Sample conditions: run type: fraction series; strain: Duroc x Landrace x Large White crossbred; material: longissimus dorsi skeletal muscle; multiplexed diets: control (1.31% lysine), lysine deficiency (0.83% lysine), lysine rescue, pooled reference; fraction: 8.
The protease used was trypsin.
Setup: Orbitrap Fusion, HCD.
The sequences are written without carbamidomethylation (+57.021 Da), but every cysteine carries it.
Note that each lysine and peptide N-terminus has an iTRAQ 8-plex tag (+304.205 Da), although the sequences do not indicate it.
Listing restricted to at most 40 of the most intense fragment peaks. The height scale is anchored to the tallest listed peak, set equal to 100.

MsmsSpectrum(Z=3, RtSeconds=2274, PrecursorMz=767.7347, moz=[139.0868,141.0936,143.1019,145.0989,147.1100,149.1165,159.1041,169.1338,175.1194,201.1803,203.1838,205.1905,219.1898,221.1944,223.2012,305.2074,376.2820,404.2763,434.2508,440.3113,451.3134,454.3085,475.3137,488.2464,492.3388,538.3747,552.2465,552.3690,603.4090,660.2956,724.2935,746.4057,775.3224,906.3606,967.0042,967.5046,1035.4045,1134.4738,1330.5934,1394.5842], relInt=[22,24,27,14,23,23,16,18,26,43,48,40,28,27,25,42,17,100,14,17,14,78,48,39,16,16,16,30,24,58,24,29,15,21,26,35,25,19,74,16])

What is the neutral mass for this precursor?
The m/z less the proton mass (1.00728), all multiplied by 3, is 2300.182 Da.

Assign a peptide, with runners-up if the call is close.
VAKPVVEMDGDEM[+15.9949]TR
P(correct): 98%

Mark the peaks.
404.28 b1 | 454.31 b3^2+ | 1330.59 y12-CH4SO | 475.31 b2 | 488.25 y4-CH4SO | 552.37 b5^2+ | 746.41 prec-CH4SO^3+ | 175.12 y1 | 1035.40 y9-CH4SO | 724.29 y6 | 906.36 y8-CH4SO | 376.28 a1 | 552.25 y4 | 1394.58 y12

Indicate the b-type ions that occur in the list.
b1, b2, b3 and b5.

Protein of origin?
Isocitrate dehydrogenase [NADP], mitochondrial (IDH2, P33198), residues 15 to 29 (not unique: other genes encoding it, 4).

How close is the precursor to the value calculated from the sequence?
The computed m/z is 767.7395; the error is therefore -6.2 ppm.

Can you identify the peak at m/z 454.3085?
m/z 454.3085, ion b3^2+, the first 3 residues (VAK), charge 2+.